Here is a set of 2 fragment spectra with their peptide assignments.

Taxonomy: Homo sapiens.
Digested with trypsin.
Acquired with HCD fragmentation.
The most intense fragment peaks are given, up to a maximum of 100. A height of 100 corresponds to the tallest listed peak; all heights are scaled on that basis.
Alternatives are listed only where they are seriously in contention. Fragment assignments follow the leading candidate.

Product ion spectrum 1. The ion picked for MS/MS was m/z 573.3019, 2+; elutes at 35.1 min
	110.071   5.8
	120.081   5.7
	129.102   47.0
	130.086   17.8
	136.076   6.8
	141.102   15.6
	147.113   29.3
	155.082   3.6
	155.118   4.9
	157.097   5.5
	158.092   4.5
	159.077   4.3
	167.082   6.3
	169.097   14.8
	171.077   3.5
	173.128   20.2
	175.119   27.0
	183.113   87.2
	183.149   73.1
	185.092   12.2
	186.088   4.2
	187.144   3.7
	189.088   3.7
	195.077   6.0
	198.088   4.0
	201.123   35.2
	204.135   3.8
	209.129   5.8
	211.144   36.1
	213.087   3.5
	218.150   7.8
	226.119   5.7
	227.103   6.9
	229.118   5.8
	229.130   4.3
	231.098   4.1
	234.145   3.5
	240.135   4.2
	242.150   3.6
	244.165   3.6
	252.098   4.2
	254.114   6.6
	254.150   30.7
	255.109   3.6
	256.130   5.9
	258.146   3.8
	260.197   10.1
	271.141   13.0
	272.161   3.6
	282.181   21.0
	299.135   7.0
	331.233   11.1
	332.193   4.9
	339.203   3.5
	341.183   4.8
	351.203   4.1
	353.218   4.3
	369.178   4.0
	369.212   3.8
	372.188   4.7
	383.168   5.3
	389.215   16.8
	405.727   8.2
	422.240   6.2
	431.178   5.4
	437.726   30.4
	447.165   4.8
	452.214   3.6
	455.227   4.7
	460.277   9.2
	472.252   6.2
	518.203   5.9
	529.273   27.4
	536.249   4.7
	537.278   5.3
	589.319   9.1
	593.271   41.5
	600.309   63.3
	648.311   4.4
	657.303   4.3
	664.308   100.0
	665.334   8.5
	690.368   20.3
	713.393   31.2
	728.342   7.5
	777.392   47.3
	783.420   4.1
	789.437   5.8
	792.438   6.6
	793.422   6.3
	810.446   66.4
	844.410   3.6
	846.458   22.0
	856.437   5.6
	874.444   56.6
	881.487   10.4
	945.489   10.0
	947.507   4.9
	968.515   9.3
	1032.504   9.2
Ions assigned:
  664.308 y7
  183.113 b2-H2O
  183.149 internal PL-CO
  810.446 y9-CH4SO
  600.309 y7-CH4SO
  874.444 y9
  777.392 y8
  129.102 y1-H2O
  593.271 y6
  211.144 internal PL
  201.123 b2
  713.393 y8-CH4SO
  254.150 b3-H2O
  437.726 y9(2+)
  147.113 y1
  529.273 y6-CH4SO
  282.181 internal APL
  173.128 a2
  130.086 y1-NH3
  389.215 y4
  141.102 internal AP-CO
  169.097 internal AP
  881.487 y10-CH4SO
  945.489 y10
  968.515 y11-CH4SO
  405.727 y9-CH4SO(2+)
  218.150 y2
  472.252 y5-CH4SO
  256.130 internal SAP
  332.193 y3
  372.188 y4-NH3
  536.249 y5
  158.092 internal NA-CO
  159.077 internal SA
  353.218 internal APLA
  186.088 internal NA
  351.203 b4-H2O
  369.212 b4
  242.150 internal LAG
  244.165 a3
  272.161 b3
  339.203 internal PLAG
Candidate: LSAPLAGM(+15.99)GNAK
Assignment confidence: confident, 99%
Competing matches: none

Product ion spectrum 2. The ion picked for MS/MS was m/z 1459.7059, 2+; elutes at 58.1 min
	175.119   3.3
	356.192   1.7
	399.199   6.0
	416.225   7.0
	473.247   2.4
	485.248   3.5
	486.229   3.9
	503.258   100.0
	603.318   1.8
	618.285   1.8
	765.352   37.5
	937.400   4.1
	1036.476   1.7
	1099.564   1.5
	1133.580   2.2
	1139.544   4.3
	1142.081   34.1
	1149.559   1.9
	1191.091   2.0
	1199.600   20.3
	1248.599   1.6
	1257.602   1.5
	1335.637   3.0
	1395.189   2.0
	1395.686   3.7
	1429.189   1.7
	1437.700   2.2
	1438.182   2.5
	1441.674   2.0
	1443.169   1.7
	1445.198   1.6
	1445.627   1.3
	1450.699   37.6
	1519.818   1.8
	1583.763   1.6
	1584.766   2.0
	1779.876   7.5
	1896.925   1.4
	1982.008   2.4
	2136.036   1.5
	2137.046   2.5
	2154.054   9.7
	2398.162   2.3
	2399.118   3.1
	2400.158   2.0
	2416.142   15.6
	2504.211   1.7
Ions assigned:
  503.258 y5
  1450.699 parent-H2O(2+)
  765.352 y7
  1142.081 y20(2+)
  1199.600 y21(2+)
  2416.142 b20
  2154.054 b18
  1779.876 y16
  416.225 y4
  399.199 y4-NH3
  1139.544 b9
  937.400 y9
  486.229 y5-NH3
  1395.686 y24(2+) isotope
  485.248 y5-H2O
  175.119 y1
  2399.118 b20-NH3
  2137.046 b18-NH3
  1982.008 b16
  2398.162 y21
  1133.580 y20-NH3(2+)
  1584.766 b13 isotope
  1191.091 y21-NH3(2+)
  1395.189 y24(2+)
  1149.559 y11
  618.285 y6
  1036.476 y10
  1248.599 y22-NH3(2+)
  1583.763 b13
  2136.036 b18-H2O
Candidate: EIYDDSFIRPVTFWIVGDFDSPSGR
Assignment confidence: confident, 99%
Competing matches: none